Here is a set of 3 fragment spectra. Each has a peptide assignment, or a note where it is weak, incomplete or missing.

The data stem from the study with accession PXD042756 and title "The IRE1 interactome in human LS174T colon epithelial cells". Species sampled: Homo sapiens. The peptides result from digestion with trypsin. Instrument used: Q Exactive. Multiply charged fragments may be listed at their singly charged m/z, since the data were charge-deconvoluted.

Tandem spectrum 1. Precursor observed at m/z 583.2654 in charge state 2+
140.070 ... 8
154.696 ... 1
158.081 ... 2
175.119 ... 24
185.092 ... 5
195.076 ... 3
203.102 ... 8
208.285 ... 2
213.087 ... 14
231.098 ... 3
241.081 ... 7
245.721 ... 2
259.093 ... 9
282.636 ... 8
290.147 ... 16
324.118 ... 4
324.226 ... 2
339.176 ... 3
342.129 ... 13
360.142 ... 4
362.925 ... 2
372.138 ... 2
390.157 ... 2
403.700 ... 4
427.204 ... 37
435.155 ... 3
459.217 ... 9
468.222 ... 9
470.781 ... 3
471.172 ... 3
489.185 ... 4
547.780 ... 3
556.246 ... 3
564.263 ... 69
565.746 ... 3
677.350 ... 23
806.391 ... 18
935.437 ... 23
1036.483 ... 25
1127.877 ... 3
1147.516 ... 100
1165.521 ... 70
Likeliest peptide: ETEELHHDR
Posterior probability: 99%
Intensity explained: 73%
Backbone bonds with an ion: 8 of 8
Assigned peaks:
175.119  y1+
203.102  a2+
213.087  b2-H2O+
231.098  b2+
241.081  int(EE-H2O)
259.093  int(EE)
282.636  y4++
290.147  y2+
339.176  y5++
342.129  b3-H2O+
360.142  b3+
403.700  y6++
427.204  y3+
459.217  y7-H2O++
468.222  y7++
471.172  b4-H2O+
489.185  b4+
564.263  y4+
677.350  y5+
806.391  y6+
935.437  y7+
1036.483  y8+
1165.521  parent+

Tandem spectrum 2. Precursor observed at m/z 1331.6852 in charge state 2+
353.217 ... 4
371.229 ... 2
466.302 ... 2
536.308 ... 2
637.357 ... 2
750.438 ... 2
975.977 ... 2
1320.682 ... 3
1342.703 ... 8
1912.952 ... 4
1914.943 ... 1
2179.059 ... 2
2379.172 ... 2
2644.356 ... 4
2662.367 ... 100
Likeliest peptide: GIISILDEECLRPGEATDLTFLEK
Posterior probability: 90%
Intensity explained: 91%
Backbone bonds with an ion: 8 of 23
Assigned peaks:
353.217  b4-H2O+
371.229  b4+
466.302  b5-H2O+
536.308  y4+
637.357  y5+
750.438  y6+
975.977  y17++
1342.703  b12+
2179.059  y19+
2379.172  y21+
2662.367  parent+

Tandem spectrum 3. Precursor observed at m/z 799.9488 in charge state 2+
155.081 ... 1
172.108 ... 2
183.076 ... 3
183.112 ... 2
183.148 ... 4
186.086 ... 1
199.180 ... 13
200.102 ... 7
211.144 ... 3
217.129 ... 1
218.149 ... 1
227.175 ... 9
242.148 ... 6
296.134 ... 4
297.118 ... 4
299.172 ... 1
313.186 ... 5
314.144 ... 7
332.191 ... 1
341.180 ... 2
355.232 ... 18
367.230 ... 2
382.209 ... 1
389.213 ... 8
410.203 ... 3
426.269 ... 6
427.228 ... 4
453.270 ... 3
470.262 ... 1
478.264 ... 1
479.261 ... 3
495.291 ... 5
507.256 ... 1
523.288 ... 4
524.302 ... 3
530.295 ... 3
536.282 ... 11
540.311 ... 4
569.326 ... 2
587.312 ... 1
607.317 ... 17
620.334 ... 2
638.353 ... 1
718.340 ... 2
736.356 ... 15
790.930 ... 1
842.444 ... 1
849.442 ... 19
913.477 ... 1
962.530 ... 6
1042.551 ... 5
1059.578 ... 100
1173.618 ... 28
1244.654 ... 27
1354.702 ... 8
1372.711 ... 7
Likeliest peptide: LQLANEEIAQVRSK
Posterior probability: 80%
Assigned peaks:
172.108  int(AQ-CO)
186.086  int(AN)
200.102  int(AQ)
242.148  b2+
299.172  int(LAN)
313.186  int(QLA)
355.232  b3+
426.269  b4+
427.228  int(QLAN)
523.288  b5-NH3+
530.295  y9++
540.311  b5+
587.312  y10++
790.930  parent-H2O++
1042.551  y9-NH3+
1059.578  y9+
1173.618  y10+
1244.654  y11+